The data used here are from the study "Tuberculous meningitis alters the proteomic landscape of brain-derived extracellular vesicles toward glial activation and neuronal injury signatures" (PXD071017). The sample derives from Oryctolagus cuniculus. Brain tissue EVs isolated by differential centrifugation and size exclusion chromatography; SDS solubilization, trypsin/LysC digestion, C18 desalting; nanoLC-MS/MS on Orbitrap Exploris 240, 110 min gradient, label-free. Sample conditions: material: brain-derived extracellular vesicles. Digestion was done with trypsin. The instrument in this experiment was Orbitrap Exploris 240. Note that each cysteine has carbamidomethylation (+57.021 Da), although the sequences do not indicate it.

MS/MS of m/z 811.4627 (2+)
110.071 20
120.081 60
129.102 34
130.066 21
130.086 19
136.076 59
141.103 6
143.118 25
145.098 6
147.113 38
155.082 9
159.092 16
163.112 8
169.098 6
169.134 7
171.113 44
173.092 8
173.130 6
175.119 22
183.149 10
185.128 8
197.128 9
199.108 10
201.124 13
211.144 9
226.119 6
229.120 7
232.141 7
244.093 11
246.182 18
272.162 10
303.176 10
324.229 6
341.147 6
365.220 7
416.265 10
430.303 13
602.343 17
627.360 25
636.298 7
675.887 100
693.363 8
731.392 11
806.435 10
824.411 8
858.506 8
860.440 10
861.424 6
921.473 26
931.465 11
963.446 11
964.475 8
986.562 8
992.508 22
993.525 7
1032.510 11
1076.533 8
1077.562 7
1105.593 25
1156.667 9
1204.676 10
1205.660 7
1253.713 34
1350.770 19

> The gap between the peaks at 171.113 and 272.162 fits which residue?
The separation is 101.049, consistent with threonine (T) at residue mass 101.048.

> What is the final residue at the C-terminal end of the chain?
Lysine (K)

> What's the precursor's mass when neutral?
The m/z less the proton mass (1.00728), all multiplied by 2, is 1620.911 Da.

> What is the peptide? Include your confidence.
AVTPPGLQEAIDALVK [0.99]

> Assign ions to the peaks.
129.102 → y1-H2O+
130.086 → y1-NH3+
143.118 → a2+
147.113 → y1+
171.113 → b2+
246.182 → y2+
272.162 → b3+
365.220 → internal PPGL
430.303 → y4+
627.360 → y12++
675.887 → y13++
858.506 → y8+
986.562 → y9+
1156.667 → y11+
1253.713 → y12+
1350.770 → y13+

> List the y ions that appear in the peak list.
y1, y2, y4, y8, y9, y11, y12 and y13.